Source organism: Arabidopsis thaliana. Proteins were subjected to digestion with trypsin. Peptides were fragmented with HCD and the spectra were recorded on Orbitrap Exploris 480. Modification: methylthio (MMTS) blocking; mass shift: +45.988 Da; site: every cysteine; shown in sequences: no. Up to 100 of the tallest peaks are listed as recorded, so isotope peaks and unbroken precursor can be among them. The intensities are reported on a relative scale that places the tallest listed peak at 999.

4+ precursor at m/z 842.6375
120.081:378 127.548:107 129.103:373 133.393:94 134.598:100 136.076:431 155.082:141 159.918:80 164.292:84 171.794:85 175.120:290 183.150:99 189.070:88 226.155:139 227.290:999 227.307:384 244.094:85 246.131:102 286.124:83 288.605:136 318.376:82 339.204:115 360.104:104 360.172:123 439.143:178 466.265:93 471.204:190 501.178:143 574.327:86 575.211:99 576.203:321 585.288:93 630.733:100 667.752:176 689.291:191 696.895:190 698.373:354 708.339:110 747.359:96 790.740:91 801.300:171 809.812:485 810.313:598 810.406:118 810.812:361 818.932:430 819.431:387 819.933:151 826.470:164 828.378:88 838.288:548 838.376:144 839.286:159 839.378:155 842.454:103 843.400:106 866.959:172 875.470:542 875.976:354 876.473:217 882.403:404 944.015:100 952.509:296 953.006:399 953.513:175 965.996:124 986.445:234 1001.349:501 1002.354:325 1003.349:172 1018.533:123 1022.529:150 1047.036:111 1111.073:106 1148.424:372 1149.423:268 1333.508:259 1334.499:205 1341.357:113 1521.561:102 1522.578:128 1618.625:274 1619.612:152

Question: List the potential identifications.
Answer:
- KPETEIKPLQLDEDLPGMGQFYCLHCDR (prob. 99%)

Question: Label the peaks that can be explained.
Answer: 120.081 (Imm-F); 136.076 (Imm-Y); 155.082 (internal PG); 175.120 (y1); 189.070 (internal GM); 226.155 (b2); 286.124 (internal PGM); 288.605 (y4++); 339.204 (internal PLQ); 360.104 (internal DED); 439.143 (y3); 471.204 (internal PGMGQ); 501.178 (y7++); 574.327 (b10-NH3++); 576.203 (y4); 585.288 (b5); 689.291 (y5); 696.895 (b12++); 698.373 (b6); 801.300 (y13-NH3++); 809.812 (y13++); 810.313 (y13++ isotope); 810.406 (b14-NH3++); 810.812 (y13++ 2nd isotope); 818.932 (b14++); 819.431 (b14++ isotope); 819.933 (b14++ 2nd isotope); 826.470 (b7); 838.288 (y6); 838.376 (precursor-NH3++++); 839.286 (y6 isotope); 866.959 (b15-NH3++); 875.470 (b15++); 875.976 (b15++ isotope); 876.473 (b15++ 2nd isotope); 952.509 (b17++); 953.006 (b17++ isotope); 953.513 (b17++ 2nd isotope); 1001.349 (y7); 1002.354 (y7 isotope); 1003.349 (y7 2nd isotope); 1148.424 (y8); 1149.423 (y8 isotope); 1333.508 (y10); 1521.561 (y12); 1522.578 (y12 isotope); 1618.625 (y13)

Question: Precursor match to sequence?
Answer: -0.2 ppm, based on a calculated m/z of 842.6377.

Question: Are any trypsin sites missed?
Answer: None present.

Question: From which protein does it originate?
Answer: Expressed protein (At2g36930, Q9SJL4), residues 38 to 65; the same sequence is also encoded elsewhere (other genes: 3).